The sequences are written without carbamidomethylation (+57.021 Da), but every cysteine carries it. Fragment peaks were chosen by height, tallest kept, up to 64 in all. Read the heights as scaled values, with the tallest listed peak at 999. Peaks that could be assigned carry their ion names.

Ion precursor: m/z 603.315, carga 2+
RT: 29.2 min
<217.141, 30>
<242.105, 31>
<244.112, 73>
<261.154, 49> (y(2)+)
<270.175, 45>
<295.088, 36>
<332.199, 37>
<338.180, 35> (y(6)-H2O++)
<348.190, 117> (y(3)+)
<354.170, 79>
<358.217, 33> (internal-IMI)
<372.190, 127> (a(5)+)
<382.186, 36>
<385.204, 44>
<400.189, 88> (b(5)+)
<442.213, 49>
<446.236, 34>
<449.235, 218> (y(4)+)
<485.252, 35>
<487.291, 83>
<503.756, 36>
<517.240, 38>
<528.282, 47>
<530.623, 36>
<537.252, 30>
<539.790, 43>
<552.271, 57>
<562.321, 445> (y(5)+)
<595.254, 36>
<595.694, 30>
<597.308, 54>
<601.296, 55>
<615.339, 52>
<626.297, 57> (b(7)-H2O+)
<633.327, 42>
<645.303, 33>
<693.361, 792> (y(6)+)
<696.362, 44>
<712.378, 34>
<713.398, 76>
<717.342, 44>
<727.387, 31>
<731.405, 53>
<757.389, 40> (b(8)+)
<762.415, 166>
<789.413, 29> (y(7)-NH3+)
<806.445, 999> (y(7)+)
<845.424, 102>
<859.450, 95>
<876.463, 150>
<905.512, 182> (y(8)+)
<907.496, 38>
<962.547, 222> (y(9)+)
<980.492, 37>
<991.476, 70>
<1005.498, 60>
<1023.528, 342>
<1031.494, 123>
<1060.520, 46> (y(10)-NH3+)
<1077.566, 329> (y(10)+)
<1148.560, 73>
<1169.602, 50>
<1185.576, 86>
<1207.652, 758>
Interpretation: GAN[Deamidated]GVIMITSNK
Probability correct: 0.99
Molecular formula: C50H88N14O18S
Monoisotopic mass: 1204.6122 Da
Backbone bonds with an ion: 9 of 11
Source protein: TonB-linked outer membrane protein, SusC/RagA family (SAMN05444388_11739, A0A1M5VFT2)
Protein's organism: Flavobacterium johnsoniae
Neutral mass: 1204.615 Da
Stretches of unproven order: G1-A2, N11-K12

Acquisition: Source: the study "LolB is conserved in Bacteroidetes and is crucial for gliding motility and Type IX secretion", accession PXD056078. The material is from Flavobacterium johnsoniae. Digestion protease: trypsin. The data come from timsTOF Pro.